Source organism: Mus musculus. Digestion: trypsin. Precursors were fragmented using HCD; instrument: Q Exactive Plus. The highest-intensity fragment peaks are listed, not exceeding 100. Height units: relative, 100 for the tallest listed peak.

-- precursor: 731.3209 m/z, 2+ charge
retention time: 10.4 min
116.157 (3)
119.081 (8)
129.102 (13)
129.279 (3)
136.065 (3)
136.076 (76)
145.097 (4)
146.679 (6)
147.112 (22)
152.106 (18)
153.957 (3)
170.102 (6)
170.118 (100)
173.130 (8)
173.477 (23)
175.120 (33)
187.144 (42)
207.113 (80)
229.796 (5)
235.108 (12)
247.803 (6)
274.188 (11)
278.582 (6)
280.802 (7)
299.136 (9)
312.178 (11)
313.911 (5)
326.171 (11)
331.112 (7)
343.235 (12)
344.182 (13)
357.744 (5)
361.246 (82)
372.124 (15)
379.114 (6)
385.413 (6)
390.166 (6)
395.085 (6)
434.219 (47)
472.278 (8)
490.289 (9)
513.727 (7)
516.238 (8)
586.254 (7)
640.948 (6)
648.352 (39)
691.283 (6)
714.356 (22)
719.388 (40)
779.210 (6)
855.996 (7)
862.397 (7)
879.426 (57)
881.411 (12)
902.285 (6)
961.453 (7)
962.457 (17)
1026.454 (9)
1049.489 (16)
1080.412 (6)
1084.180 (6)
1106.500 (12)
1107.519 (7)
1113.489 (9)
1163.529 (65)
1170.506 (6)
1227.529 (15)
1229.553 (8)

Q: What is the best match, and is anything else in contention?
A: AYGGSM(ox)C(cam)AK(hib)C(cam)VR - 0.90

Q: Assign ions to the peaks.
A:
a2 207.113
immonium Y 136.076
y10-CH4SO 1163.529
y6 879.426
y3 434.219
y5 719.388
y4 648.352
y1 175.120
y7-CH4SO 962.457
y8-CH4SO 1049.489
y10 1227.529
b2 235.108
y2 274.188
y7 1026.454
y8 1113.489
y7^2 513.727
y6-NH3 862.397
y9 1170.506
internal M(ox)C(cam)A 379.114

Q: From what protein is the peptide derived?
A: Large ribosomal subunit protein eL34 (Rpl34, Q9D1R9), residues 77 to 88.

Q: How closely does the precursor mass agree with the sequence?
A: The calculated m/z equals 731.3178; accordingly, the error equals +4.2 ppm.